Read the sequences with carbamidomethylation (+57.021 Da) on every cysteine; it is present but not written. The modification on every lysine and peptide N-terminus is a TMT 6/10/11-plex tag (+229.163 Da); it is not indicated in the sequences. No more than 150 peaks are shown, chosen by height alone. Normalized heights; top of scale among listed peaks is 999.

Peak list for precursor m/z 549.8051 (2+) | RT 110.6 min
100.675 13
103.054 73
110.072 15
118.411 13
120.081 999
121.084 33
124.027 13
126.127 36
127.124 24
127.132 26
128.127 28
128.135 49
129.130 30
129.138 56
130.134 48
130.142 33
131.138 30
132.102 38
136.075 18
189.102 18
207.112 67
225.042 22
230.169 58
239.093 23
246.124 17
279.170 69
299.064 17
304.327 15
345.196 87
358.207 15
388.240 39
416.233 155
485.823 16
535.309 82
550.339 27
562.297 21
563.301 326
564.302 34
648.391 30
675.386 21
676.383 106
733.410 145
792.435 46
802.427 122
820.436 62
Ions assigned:
120.081,immonium F
563.301,b_3
416.233,b_2
733.410,b_5
802.427,b_6-18
676.383,b_4
345.196,b_1
535.309,a_3
279.170,y_2
820.436,b_6
230.169,tag ion
129.138,tag reporter
128.135,tag reporter
130.134,tag reporter
388.240,a_2
132.102,y_1
126.127,tag reporter
564.302,b_3 M+1
130.142,tag reporter
121.084,immonium F M+1
129.130,tag reporter
648.391,a_4
131.138,tag reporter
128.127,tag reporter
127.132,tag reporter
127.124,tag reporter
Putative IDs: {"DAFLGSFL": 0.99}
Molecular formula: C50[13C]4H80N9[15N]O14
Matched intensity: 85%
Bonds covered: 7 of 7

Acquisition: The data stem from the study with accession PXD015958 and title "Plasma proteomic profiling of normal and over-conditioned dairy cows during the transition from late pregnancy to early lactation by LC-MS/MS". The biological material was derived from Bos taurus. Conditions of this sample: strain: Holstein; material: blood plasma. Digested with trypsin. MS instrument: Q Exactive Plus.